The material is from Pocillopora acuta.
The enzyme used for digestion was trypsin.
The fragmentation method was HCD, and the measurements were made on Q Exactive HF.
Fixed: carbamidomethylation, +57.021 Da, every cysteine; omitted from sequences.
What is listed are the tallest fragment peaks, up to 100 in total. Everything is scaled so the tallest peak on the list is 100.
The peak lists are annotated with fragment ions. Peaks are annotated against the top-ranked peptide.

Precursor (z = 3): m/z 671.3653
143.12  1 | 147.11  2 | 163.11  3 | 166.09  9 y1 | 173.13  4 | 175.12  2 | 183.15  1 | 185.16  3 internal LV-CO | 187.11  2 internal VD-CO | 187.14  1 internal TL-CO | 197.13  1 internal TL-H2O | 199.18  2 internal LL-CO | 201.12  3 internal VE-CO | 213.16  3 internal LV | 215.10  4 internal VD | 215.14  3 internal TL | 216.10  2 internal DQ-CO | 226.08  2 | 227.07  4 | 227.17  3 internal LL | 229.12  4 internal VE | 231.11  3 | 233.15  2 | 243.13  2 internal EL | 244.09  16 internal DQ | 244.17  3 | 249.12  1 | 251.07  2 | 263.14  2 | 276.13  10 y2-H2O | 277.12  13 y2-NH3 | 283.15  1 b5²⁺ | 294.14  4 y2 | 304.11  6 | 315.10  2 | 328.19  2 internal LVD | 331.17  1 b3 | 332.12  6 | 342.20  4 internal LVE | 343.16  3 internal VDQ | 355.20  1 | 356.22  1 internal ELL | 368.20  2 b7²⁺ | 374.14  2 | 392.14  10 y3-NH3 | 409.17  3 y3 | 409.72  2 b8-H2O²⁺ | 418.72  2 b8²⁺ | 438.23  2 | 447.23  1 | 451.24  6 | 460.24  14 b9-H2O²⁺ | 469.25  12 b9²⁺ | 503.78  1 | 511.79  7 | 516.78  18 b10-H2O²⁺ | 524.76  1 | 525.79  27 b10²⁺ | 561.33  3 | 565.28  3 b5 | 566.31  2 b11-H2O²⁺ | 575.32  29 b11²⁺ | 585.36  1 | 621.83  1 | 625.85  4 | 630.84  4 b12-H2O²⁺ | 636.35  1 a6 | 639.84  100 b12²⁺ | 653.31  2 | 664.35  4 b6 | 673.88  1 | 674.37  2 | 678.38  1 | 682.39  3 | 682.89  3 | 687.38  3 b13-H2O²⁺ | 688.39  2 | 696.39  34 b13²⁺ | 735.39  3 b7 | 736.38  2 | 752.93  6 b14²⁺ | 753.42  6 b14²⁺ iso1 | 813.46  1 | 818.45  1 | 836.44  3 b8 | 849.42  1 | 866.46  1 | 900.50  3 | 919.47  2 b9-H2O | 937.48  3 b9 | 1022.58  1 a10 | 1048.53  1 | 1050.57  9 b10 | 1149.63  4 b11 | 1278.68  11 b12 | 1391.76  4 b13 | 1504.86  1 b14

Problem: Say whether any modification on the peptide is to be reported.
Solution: No, nothing to report.

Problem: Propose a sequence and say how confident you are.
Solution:
1. SSRPHVATTLVELLVDQF (confidence 0.99)

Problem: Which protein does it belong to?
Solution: AP-2 complex subunit alpha (pdam_00005105, A0A3M6TN66, Pocillopora damicornis), residues 861 to 878 (other genes whose proteins hold it: 1).

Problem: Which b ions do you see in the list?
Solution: b3, b5, b6, b7, b8, b9, b10, b11, b12, b13 and b14.